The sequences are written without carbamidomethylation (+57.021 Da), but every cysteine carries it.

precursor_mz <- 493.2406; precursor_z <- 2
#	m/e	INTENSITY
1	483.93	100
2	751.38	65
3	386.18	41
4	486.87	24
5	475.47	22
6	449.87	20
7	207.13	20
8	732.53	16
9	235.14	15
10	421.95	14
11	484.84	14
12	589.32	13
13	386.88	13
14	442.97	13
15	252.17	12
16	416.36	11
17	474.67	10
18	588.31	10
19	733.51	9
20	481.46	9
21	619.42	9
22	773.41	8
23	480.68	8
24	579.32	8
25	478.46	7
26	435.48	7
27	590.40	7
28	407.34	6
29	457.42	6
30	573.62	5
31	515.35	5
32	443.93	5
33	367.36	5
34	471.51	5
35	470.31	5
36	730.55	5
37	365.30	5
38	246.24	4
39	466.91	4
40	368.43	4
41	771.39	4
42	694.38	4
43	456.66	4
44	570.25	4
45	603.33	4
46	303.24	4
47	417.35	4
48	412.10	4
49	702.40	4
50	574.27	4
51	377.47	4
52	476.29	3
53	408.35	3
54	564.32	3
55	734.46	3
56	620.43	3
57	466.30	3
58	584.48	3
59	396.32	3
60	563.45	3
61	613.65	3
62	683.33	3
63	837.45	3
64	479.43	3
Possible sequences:
#1 SFGDYIQR (0.99)
Modifications: none
Formula: C44H64N12O14
Precursor error: +0.2 ppm
Explained intensity: 40%
Bond coverage: 6 of 7
Measured neutral mass: 984.467 Da
Stretches of unproven order: Q7-R8
Peak labels: 207.13 [a2], 235.14 [b2], 303.24 [y2], 416.36 [y3], 417.35 [y3 13C], 449.87 [y7^2], 483.93 [p-H2O^2], 570.25 [b5], 579.32 [y4], 683.33 [b6], 694.38 [y5], 751.38 [y6]

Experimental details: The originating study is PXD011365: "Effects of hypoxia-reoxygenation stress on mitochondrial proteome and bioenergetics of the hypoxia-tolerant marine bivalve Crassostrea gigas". Sample: Magallana gigas. Sample details: material: gill mitochondria; extract: phosphoprotein-enriched mitochondrial proteins. The digestion used trypsin. Fragment m/z values are accurate only to about 0.5.